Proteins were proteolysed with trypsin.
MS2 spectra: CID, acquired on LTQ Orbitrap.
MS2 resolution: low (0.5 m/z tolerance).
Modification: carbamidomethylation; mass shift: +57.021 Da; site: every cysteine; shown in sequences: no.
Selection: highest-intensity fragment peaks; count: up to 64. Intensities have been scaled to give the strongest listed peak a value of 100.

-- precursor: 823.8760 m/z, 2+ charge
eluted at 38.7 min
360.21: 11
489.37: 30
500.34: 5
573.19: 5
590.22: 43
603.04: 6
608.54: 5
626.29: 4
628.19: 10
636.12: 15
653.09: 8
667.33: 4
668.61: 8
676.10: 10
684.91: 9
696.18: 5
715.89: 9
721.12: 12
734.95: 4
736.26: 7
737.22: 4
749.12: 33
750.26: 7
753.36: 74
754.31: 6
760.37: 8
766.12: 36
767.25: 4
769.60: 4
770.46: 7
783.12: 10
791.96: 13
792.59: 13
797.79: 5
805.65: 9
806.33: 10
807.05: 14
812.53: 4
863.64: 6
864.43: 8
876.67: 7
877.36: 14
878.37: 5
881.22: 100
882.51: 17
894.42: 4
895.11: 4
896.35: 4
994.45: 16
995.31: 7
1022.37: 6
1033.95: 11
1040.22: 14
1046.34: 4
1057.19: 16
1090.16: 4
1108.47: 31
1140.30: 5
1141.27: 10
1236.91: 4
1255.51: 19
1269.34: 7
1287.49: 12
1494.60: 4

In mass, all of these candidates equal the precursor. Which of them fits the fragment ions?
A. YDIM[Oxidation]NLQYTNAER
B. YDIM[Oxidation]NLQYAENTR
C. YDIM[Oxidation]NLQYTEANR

The answer is C, YDIM[Oxidation]NLQYTEANR.

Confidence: secure
Assigned peaks: 360.21 = y3 +ANR, 489.37 = y4 +E, 590.22 = y5 +T, 753.36 = y6 +Y, 881.22 = y7 +Q, 994.45 = y8 +L, 1108.47 = y9 +N, 1255.51 = y10 +M[Oxidation], 628.19 = y10++, 684.91 = y11++ +I, 653.09 = b5, 766.12 = b6 +L, 894.42 = b7 +Q, 1057.19 = b8 +Y, 1287.49 = b10 +TE, 573.19 = y5-NH3, 736.26 = y6-NH3, 864.43 = y7-NH3, 636.12 = b5-NH3, 749.12 = b6-NH3, 877.36 = b7-NH3, 1140.30 = b9-H2O, 1269.34 = b10-H2O, 750.26 = b6-NH3 M+1, 754.31 = y6 M+1, 767.25 = b6 M+1, 878.37 = b7-NH3 M+1, 995.31 = y8 M+1